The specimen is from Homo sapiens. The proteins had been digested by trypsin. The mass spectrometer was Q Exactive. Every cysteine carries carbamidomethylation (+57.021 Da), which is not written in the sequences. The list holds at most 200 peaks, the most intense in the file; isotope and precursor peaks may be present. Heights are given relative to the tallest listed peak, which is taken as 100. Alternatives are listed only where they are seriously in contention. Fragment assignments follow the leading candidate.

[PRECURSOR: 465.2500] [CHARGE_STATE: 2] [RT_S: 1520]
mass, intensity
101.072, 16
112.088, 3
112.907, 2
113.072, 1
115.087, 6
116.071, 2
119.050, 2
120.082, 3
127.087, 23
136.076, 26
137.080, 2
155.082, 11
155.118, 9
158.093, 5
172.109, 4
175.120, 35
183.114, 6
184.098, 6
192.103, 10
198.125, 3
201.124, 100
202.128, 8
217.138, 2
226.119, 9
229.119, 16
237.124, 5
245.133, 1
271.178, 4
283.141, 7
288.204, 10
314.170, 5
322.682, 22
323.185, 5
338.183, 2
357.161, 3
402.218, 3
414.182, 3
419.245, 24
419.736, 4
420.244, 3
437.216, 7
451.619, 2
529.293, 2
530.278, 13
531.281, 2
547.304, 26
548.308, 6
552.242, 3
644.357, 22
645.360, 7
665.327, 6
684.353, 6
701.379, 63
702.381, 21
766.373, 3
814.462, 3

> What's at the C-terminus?
Arginine, symbol R.

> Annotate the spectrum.
Imm-Q: 101.072
Imm-R-NH3: 112.088
internal GP-CO: 127.087
internal GP: 155.082
y1-NH3: 158.093
y1: 175.120
internal PQ-CO: 198.125
a2: 201.124
a2 M+1: 202.128
internal ML-CO: 217.138
internal PQ: 226.119
b2: 229.119
internal ML: 245.133
y2-NH3: 271.178
internal GPQ: 283.141
y2: 288.204
y5-NH3(2+): 314.170
y5(2+): 322.682
y5(2+) M+1: 323.185
internal PQM: 357.161
y3-NH3: 402.218
internal GPQM: 414.182
y3: 419.245
y4-H2O: 529.293
y4-NH3: 530.278
y4-NH3 M+1: 531.281
y4: 547.304
y4 M+1: 548.308
y5: 644.357
y5 M+1: 645.360
y6-NH3: 684.353
y6: 701.379
y6 M+1: 702.381
y7: 814.462

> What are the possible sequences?
DLGPQMLR 99%

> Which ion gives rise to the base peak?
The ion observed at m/z 201.124 is a2. It represents the first 2 residues (DL), charge 1+, minus CO.

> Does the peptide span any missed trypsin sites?
Missed sites: 0.

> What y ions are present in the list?
y1, y2, y3, y4, y5, y6 and y7.

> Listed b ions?
b2.